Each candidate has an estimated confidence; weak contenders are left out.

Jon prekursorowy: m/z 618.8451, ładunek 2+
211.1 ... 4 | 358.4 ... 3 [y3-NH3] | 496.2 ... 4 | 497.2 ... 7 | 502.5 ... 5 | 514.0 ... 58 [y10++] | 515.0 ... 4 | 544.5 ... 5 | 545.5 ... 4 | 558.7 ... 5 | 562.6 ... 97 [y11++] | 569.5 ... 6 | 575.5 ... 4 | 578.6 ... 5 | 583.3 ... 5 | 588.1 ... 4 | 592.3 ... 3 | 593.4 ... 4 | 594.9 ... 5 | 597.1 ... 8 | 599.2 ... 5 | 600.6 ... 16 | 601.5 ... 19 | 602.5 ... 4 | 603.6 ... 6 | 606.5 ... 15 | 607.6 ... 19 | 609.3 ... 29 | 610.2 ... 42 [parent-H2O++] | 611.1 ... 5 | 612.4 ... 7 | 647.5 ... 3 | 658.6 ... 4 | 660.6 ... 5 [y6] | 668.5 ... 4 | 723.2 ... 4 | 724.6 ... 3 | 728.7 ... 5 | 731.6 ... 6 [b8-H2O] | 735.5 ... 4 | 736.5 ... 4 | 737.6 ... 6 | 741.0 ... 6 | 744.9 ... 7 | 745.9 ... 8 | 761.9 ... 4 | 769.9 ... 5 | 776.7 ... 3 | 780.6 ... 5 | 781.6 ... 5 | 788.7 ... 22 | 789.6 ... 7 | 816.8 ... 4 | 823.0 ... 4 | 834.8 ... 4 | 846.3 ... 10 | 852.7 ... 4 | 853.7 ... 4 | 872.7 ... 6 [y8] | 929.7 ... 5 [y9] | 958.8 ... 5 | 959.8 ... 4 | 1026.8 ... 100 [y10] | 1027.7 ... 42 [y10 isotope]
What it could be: {"LPPGPDATLVEK": "90%"}
Mods: none | Molecular formula: C56H93N13O18 | Calculated monoisotopic mass: 1235.6762 Da | Precursor mass error: -0.4 ppm | Explained intensity: 51% | Cleavages seen: 5 of 11 | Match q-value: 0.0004

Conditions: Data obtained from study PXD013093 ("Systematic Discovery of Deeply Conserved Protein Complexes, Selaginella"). In terms of species, the sample is from Selaginella moellendorffii. Sample details: run type: fraction series; material: green tissue; extract: native protein extract, size exclusion chromatography; fraction: SEC fraction 26. Digestion enzyme: trypsin. Recorded on Orbitrap Fusion Lumos. Fragment masses are of low resolution, good to about 0.5 m/z.